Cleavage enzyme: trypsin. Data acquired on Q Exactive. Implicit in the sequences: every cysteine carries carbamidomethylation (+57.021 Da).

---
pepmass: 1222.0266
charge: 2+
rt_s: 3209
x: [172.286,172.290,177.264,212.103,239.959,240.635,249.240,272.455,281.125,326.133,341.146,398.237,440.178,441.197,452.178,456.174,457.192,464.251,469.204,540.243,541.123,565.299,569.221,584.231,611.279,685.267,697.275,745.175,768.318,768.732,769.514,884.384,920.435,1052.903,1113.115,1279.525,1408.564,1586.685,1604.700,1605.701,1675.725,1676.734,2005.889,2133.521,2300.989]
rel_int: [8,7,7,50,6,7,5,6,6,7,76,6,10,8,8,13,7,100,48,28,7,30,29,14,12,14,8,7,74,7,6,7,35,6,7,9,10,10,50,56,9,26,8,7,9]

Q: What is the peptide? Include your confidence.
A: [Acetyl]-ADPNEQAAPVEDDEPEETPGYK (99%)

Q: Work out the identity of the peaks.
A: int. PN 212.103 | b(3) 326.133 | int. PNE 341.146 | b(4) 440.178 | int. PVED 441.197 | int. DPNE 456.174 | int. PEET 457.192 | y(4) 464.251 | int. PNEQ 469.204 | int. PNEQA 540.243 | y(5) 565.299 | b(5) 569.221 | int. PNEQAA 611.279 | int. PVEDDE 685.267 | b(6) 697.275 | b(7) 768.318 | y(8) 920.435 | b(12) 1279.525 | y(12) 1408.564 | y(14)-H2O 1586.685 | y(14) 1604.700 | y(14) 13C 1605.701 | y(15) 1675.725

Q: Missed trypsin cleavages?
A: Zero missed sites.

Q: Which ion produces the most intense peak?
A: m/z 464.251: y(4), the last 4 residues (PGYK), charge 1+.

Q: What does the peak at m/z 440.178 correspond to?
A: The ion observed at m/z 440.178 is b(4). It represents the first 4 residues (ADPN), charge 1+.